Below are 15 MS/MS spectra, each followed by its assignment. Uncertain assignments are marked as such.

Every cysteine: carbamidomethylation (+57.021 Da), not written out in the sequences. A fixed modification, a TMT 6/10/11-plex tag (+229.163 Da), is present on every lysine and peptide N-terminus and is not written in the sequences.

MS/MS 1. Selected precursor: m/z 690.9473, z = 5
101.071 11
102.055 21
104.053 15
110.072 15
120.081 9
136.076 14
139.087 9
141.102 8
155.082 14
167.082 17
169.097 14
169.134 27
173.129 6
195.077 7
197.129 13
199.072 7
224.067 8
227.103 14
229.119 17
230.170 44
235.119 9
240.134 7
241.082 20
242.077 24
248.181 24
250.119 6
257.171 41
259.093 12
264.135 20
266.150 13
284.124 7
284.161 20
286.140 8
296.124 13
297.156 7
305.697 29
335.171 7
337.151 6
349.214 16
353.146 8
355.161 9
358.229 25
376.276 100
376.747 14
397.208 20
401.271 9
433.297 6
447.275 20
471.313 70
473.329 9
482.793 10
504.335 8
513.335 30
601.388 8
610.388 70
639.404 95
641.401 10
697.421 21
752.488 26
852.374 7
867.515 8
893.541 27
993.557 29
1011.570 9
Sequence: unassigned

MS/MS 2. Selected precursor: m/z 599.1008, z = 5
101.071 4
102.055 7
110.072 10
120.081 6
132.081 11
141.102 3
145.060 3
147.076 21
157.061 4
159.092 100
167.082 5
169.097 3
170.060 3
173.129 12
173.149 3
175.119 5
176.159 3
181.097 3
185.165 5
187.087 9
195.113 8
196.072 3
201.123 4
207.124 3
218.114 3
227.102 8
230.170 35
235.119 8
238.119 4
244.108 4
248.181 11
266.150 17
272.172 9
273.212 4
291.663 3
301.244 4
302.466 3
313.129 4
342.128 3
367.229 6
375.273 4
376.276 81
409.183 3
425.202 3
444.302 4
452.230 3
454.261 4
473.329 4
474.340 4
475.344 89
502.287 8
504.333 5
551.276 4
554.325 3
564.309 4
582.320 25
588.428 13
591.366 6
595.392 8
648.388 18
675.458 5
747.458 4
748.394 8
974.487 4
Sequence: not identified

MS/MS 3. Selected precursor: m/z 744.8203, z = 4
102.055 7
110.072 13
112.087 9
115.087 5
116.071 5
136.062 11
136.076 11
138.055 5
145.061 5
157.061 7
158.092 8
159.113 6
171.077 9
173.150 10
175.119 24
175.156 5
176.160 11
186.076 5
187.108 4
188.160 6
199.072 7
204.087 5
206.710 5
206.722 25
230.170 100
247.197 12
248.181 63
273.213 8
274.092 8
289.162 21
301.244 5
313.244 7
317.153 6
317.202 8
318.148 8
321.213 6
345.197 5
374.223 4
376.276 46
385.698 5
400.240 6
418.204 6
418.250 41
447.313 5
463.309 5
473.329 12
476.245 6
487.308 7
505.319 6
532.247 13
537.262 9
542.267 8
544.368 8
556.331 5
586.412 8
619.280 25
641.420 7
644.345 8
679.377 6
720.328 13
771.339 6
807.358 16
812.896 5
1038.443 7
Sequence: no confident match

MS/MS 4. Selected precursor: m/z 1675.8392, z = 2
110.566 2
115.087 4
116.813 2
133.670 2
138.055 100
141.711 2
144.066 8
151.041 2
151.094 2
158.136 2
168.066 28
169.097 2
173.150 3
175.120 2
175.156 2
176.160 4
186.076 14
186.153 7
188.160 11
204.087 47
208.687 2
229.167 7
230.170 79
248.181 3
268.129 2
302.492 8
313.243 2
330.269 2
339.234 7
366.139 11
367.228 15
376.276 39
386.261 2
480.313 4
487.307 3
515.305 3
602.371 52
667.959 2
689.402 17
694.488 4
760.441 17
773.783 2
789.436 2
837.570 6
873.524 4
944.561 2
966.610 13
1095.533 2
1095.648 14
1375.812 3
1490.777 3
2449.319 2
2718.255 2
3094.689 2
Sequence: not identified

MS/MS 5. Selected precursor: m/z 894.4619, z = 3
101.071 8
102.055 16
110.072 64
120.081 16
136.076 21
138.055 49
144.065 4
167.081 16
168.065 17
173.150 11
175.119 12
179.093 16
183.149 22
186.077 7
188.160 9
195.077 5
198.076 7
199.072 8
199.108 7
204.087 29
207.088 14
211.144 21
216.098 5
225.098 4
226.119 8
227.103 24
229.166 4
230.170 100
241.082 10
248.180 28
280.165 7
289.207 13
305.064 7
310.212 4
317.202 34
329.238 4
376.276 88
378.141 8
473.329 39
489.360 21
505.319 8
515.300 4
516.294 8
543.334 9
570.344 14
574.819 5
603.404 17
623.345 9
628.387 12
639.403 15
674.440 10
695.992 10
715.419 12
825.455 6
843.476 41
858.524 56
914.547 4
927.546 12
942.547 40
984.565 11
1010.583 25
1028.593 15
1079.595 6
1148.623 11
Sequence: SPTLSQVHS[+79.9663]PLVTS[+79.9663]PSANLK - very likely, 95%
Fragment ions: 230.170: intact tag, 376.276: y1, 110.072: Imm-H, 858.524: y6, 843.476: b6, 942.547: b7, 317.202: b1, 183.149: int PL-CO, 211.144: int PL, 489.360: y2, 603.404: y3, 1028.593: y8-H3PO4, 289.207: a1, 927.546: y7-H3PO4, 715.419: b5, 628.387: b4, 1148.623: b9-H3PO4, 674.440: y4, 623.345: b10-H3PO4^2, 101.071: Imm-Q, 378.141: int S[+79.9663]PL, 305.064: int HS[+79.9663], 199.108: int PT, 1079.595: b8, 216.098: int SQ, 574.819: b9-H3PO4^2, 914.547: a7, 515.300: b3, 310.212: int PLV

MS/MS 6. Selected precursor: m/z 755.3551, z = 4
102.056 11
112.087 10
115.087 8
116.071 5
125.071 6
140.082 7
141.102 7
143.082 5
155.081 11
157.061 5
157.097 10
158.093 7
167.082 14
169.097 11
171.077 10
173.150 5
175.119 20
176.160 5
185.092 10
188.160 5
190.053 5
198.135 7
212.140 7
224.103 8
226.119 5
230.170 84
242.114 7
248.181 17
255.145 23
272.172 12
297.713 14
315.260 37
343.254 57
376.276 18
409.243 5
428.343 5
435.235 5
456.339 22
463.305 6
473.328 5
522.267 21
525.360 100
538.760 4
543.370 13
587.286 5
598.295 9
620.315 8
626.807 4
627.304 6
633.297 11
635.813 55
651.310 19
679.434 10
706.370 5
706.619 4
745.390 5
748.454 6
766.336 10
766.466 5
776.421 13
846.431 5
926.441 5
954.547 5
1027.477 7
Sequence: unidentified

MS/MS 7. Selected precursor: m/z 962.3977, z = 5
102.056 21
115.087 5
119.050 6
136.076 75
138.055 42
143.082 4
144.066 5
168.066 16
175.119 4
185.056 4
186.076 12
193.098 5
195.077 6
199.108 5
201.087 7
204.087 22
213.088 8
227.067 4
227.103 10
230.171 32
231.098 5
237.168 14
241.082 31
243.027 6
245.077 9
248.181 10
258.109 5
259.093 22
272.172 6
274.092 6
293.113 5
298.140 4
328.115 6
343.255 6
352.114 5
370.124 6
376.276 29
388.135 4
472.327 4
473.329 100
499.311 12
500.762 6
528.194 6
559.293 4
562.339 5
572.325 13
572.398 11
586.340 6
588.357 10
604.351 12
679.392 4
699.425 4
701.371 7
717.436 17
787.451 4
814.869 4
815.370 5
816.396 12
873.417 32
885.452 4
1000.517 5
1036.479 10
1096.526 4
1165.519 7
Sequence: no reliable match

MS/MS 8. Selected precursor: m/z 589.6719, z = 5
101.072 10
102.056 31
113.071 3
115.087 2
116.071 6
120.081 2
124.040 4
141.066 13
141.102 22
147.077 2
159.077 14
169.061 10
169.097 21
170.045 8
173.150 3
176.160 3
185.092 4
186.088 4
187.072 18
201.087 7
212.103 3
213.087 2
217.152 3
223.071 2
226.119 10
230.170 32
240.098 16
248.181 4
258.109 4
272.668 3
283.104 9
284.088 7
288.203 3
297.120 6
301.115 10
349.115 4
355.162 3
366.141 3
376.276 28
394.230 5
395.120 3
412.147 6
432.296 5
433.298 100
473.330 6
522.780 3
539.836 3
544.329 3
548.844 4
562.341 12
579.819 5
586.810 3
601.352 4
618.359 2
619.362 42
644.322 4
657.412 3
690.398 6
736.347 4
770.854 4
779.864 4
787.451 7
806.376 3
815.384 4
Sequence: unassigned

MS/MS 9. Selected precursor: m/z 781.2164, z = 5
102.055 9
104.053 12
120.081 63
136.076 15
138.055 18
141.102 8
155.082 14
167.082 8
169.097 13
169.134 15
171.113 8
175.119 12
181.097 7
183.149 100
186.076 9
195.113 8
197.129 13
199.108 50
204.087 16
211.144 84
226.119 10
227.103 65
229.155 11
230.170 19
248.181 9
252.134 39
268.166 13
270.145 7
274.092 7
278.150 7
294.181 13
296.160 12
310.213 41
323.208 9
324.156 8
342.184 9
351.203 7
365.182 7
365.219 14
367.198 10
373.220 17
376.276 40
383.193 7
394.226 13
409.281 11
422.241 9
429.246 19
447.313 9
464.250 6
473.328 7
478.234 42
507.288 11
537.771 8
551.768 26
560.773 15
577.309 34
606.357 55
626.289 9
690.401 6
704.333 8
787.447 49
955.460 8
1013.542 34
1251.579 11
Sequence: unassigned

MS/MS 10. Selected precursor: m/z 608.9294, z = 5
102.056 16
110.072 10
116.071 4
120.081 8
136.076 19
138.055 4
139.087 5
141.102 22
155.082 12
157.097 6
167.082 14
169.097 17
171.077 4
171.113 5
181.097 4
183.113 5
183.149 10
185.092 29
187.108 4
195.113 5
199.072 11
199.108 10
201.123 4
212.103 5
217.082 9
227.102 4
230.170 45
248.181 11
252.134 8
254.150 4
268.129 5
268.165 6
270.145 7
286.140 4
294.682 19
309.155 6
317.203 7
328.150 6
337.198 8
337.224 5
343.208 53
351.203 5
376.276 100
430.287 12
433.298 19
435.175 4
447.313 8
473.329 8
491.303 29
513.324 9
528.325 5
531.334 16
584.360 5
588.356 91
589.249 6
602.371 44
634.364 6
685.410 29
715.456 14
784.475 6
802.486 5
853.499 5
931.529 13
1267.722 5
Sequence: none found

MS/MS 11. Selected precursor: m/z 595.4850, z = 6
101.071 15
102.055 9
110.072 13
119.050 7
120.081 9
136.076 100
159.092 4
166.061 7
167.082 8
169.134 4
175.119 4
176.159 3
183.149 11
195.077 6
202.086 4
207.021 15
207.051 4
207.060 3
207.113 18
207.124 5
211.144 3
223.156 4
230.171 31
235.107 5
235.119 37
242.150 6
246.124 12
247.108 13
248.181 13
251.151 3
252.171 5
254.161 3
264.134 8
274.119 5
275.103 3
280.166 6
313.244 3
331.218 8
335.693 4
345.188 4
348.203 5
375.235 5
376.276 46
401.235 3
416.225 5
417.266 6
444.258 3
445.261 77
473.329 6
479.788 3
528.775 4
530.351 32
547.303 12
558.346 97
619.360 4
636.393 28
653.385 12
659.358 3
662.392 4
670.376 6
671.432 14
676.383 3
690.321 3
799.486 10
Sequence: not identified

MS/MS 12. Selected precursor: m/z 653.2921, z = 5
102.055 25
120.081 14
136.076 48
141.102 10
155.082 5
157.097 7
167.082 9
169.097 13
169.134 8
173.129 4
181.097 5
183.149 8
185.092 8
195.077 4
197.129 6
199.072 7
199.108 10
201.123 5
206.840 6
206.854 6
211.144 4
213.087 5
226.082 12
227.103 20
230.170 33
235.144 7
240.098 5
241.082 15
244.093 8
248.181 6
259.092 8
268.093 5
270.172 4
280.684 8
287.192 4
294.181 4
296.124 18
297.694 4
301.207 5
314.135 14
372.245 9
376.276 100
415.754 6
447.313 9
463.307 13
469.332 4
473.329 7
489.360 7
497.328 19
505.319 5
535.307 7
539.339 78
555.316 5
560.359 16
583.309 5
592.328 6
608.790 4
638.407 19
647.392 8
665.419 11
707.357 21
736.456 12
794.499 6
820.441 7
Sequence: unidentified

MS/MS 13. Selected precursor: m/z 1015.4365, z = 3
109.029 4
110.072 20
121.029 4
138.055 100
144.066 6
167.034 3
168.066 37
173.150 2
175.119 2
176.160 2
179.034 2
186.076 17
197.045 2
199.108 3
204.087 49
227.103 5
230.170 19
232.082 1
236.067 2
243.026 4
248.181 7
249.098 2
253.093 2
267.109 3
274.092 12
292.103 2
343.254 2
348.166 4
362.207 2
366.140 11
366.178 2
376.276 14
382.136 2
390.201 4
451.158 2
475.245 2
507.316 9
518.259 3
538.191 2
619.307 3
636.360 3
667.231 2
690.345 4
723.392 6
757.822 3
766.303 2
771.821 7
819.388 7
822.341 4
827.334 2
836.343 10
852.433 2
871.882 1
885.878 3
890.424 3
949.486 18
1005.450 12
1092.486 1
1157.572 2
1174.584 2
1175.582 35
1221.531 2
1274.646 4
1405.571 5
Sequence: no confident match

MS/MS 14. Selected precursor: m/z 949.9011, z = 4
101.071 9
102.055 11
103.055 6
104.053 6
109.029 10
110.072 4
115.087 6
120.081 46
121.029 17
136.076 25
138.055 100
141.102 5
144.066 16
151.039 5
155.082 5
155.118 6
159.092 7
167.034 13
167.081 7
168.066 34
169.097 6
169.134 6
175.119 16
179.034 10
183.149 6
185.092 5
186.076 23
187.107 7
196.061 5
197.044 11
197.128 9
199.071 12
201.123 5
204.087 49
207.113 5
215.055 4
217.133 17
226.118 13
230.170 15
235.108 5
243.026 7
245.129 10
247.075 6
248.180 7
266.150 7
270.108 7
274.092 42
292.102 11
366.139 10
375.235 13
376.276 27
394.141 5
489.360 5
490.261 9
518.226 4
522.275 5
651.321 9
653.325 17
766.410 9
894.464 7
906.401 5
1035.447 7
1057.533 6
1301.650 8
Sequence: not identified

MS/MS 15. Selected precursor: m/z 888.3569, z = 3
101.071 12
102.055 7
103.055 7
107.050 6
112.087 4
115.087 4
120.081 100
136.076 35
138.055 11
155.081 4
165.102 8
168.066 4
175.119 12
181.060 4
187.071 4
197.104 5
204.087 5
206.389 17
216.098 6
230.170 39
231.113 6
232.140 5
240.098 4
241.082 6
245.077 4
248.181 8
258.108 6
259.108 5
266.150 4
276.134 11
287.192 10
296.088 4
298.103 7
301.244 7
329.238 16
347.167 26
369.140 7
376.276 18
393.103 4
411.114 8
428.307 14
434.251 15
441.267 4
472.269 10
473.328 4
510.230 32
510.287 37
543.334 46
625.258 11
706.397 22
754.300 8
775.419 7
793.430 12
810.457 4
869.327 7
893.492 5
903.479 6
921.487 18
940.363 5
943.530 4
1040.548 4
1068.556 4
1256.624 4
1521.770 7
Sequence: unassigned

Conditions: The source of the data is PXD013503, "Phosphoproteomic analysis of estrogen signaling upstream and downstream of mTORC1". organism=Homo sapiens. The study examines how estrogen signaling in breast cancer cells acts upstream and downstream of mTORC1 by comparing phosphoproteomes of cells treated with estrogen alone or with estrogen plus the mTOR inhibitor rapamycin. The samples were TMT-labelled and pooled, and each run holds all conditions mixed. Measurements were performed with Q Exactive as the instrument.